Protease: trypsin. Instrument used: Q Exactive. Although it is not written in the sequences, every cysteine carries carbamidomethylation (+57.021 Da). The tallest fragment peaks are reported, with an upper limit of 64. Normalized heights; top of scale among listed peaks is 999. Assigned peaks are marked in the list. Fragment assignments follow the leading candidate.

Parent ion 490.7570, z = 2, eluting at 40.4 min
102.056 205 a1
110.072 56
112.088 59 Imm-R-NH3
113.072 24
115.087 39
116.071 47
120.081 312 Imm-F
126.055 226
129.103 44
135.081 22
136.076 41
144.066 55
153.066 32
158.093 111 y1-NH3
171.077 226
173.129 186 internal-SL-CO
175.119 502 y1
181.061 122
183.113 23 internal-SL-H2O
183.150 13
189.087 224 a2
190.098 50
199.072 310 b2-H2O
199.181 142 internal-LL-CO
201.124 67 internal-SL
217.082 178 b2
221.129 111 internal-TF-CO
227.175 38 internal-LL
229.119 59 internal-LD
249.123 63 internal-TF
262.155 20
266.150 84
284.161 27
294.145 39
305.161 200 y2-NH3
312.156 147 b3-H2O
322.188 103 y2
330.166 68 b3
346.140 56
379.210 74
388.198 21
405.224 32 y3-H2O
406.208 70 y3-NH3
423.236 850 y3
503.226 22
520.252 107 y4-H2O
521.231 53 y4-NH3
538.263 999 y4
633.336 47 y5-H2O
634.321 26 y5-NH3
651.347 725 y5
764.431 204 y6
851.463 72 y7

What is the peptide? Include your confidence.
ESLLDTFR
Probability: 99%

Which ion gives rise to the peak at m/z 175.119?
m/z 175.119 is due to y1, that is, the last residue (R), charge 1+.

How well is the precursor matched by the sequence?
From the calculated m/z, 490.7560, an error of +2.0 ppm follows.